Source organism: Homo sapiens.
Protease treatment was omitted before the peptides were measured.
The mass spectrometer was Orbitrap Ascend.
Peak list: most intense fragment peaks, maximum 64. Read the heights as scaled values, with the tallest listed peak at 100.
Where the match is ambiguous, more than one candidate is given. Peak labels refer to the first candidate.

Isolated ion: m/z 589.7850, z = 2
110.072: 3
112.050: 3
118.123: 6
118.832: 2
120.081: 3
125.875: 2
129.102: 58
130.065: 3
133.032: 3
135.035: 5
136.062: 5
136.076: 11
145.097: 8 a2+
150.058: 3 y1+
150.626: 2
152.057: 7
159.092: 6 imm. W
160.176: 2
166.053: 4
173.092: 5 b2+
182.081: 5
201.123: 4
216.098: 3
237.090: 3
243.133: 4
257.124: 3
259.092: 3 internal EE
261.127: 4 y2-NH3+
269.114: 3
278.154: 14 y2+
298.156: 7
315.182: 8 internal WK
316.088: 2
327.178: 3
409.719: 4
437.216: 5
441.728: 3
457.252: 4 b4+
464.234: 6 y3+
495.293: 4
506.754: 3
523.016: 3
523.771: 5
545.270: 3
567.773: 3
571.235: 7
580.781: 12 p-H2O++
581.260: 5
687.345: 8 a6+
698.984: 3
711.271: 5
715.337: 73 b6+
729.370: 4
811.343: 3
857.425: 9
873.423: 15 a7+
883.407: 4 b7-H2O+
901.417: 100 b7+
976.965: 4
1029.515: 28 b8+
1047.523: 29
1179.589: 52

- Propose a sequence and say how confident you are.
  TAQREEWKM
Estimated probability: 99%

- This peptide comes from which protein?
  Heterogeneous nuclear ribonucleoprotein D0 (HNRNPD, Q14103), residues 91 to 99.